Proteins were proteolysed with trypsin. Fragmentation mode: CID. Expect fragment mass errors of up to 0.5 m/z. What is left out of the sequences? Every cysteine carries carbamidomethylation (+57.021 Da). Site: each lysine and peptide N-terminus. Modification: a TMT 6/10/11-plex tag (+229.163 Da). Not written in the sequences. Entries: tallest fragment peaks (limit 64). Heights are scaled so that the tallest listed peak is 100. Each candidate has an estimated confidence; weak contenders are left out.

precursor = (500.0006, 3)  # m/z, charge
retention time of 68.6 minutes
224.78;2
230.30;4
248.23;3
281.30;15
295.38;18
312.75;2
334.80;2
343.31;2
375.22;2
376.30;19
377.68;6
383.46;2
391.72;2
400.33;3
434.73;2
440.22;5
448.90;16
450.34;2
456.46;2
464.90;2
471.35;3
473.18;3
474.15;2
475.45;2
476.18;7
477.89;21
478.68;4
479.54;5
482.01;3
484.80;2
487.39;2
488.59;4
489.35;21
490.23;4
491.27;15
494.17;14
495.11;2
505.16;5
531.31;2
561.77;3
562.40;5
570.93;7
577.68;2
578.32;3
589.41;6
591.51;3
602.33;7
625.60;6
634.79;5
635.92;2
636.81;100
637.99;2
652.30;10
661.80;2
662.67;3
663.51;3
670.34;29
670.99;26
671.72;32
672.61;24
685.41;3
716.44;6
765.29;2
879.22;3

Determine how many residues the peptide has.
Peptide length = 9 residues.

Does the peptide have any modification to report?
No, none to report.

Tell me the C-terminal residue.
Lysine, written K.

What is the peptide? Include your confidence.
SRPVINILK
P(correct): 99%

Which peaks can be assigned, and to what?
| m/z | ion |
|---|---|
| 489.35 | y2 |
| 376.30 | y1 |
| 448.90 | b6(2+) |
| 494.17 | parent-18(3+) |
| 602.33 | y3 |
| 716.44 | y4 |
| 490.23 | y2 isotope |
| 473.18 | b2 |
| 591.51 | y8(2+) |
| 471.35 | y2-18 |

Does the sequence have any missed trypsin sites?
It has none.

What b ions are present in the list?
b2 and b6.

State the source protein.
Integrin alpha-6 (Itga6, Q61739), residues 464 to 472; the same sequence is also encoded elsewhere (other genes: 1).

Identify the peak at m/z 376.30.
The signal at m/z 376.30 corresponds to y1, namely the last residue (K), charge 1+.